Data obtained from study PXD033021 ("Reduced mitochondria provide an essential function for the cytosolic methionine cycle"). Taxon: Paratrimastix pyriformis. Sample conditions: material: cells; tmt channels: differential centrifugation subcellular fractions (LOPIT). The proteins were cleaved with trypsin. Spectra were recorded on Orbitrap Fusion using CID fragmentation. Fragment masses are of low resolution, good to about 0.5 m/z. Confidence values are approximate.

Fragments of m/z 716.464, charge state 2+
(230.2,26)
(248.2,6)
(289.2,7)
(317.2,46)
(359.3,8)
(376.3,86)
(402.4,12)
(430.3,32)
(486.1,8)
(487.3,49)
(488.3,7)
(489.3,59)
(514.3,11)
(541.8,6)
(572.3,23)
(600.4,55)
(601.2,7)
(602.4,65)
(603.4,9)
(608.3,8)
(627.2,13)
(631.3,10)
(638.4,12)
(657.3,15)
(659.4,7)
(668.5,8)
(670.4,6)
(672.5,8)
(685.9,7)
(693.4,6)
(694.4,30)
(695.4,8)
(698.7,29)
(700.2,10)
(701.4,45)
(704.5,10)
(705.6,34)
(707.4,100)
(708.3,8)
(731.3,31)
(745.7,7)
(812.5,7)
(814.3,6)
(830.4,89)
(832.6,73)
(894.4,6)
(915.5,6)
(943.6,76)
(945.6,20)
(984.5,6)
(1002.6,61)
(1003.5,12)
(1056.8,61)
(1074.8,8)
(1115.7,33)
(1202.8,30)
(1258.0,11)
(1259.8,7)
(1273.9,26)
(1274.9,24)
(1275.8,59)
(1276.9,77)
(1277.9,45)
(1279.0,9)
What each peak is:
m/z 289.2: a1
m/z 317.2: b1
m/z 359.3: y1-NH3
m/z 376.3: y1
m/z 402.4: a2
m/z 430.3: b2
m/z 487.3: b3
m/z 488.3: b3 isotope
m/z 489.3: y2
m/z 600.4: b4
m/z 601.2: b4 isotope
m/z 602.4: y3
m/z 603.4: y3 isotope
m/z 701.4: b5
m/z 707.4: precursor-H2O^2+
m/z 731.3: y4
m/z 812.5: b6-H2O
m/z 830.4: b6
m/z 832.6: y5
m/z 915.5: a7
m/z 943.6: b7
m/z 945.6: y6
m/z 984.5: y7-H2O
m/z 1002.6: y7
m/z 1003.5: y7 isotope
m/z 1115.7: y8
Candidate: [TMT6plex]-SLGLTELLK[TMT6plex]
Confidence in the match: confident
Other contenders: none
Formula: C60[13C]8H120N12[15N]2O18 | Matched intensity: 59% | Cleavages seen: 8 of 8 | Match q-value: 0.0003 | Order taken from the database: none